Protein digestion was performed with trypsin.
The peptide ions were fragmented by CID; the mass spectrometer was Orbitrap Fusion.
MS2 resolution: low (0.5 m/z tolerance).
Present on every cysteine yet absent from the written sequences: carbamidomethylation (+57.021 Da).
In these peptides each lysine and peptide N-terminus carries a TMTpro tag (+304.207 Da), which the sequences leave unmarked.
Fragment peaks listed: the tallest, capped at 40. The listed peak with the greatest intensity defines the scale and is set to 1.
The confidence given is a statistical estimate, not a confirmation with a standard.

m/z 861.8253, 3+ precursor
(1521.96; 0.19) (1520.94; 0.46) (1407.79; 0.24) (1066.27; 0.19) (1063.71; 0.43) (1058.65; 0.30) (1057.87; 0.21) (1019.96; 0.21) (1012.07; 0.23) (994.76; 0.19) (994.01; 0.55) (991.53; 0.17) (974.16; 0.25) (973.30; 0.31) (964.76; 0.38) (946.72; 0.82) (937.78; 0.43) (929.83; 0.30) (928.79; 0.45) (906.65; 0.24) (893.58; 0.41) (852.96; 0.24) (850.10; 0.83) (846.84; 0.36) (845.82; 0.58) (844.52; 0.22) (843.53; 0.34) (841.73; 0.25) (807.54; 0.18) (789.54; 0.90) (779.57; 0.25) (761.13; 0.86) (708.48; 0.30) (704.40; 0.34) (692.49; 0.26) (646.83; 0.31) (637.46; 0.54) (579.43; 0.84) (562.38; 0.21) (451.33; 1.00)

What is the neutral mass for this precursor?
2582.454 Da, found by subtracting 1.00728 from the m/z and multiplying the difference by 3.

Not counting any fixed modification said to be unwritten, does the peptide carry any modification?
No reportable modification.

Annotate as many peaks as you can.
| m/z | ion |
|---|---|
| 451.33 | y1 |
| 562.38 | y2-NH3 |
| 579.43 | y2 |
| 646.83 | b9++ or y9++ |
| 692.49 | y3 |
| 704.40 | b10++ |
| 761.13 | b11++ |
| 779.57 | y4 |
| 789.54 | b12++ or b4-H2O |
| 807.54 | b4 |
| 845.82 | b13++ |
| 893.58 | y5 |
| 906.65 | b5 |
| 937.78 | b15-H2O++ |
| 946.72 | b15++ |
| 994.01 | b16-H2O++ |
| 1063.71 | y7 |
| 1407.79 | b10 |
| 1520.94 | b11 |
| 1521.96 | b11 isotope |

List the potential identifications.
FILEVAEDADIGLNSLQK (confidence 99%)

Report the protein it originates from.
Protocadherin gamma-B5 (PCDHGB5, Q9Y5G0), residues 152 to 169.

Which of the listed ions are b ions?
b4, b5, b10, b11, b13 and b15.